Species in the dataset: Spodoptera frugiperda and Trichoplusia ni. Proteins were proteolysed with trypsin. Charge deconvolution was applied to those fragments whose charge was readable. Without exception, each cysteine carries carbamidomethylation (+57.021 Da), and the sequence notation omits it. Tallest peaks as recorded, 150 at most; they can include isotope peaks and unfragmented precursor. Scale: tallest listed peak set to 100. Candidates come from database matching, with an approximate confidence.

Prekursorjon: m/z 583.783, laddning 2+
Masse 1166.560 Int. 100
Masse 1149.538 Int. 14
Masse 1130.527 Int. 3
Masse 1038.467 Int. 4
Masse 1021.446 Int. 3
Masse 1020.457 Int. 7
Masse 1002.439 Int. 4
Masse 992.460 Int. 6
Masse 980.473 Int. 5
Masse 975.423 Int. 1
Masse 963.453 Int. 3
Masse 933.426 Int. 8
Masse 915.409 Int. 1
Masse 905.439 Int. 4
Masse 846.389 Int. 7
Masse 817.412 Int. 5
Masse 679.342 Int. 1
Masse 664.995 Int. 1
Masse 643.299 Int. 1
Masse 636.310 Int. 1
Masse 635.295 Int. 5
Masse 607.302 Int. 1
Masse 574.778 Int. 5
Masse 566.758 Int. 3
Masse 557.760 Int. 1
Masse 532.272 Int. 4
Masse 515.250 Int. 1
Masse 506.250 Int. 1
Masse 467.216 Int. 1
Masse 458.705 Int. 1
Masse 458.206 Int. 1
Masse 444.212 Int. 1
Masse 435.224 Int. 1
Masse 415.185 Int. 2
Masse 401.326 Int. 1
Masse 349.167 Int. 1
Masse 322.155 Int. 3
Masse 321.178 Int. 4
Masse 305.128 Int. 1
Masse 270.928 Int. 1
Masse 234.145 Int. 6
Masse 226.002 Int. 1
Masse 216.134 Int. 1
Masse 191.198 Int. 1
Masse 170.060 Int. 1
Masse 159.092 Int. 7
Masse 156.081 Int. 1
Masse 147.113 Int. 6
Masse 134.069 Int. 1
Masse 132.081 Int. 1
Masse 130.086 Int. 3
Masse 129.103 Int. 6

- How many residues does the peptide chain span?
  9 residues.

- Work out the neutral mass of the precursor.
  It comes to 1165.551 Da, via (m/z − 1.00728) × 2.

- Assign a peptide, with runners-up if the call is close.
  WYREPNSSK
Est. probability: 99%

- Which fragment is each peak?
  1166.560: p
933.426: b7
159.092: imm(W)
846.389: b6
1020.457: b8
234.145: y2
992.460: a8
129.103: y1-H2O
147.113: y1
635.295: b4
980.473: y8
817.412: y7
574.778: p-H2O^2
321.178: y3
532.272: y5
1002.439: b8-H2O
322.155: a2
963.453: y8-NH3
130.086: y1-NH3
415.185: b6-NH3^2
458.705: b7-NH3^2
506.250: b3
216.134: y2-H2O
915.409: b7-H2O
435.224: y4
467.216: b7^2
515.250: y5-NH3
643.299: y6-H2O
607.302: a4
458.206: b7-H2O^2

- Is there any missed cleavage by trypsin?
  The sequence shows 1: after R3.

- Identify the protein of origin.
  Protein krasavietz (LOC118277949, A0A9R0EQT0, Spodoptera frugiperda), residues 381 to 389 (not unique: other genes encoding it, 2).

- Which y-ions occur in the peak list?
  y1, y2, y3, y4, y5, y7 and y8.

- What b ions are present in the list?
  b3, b4, b6, b7 and b8.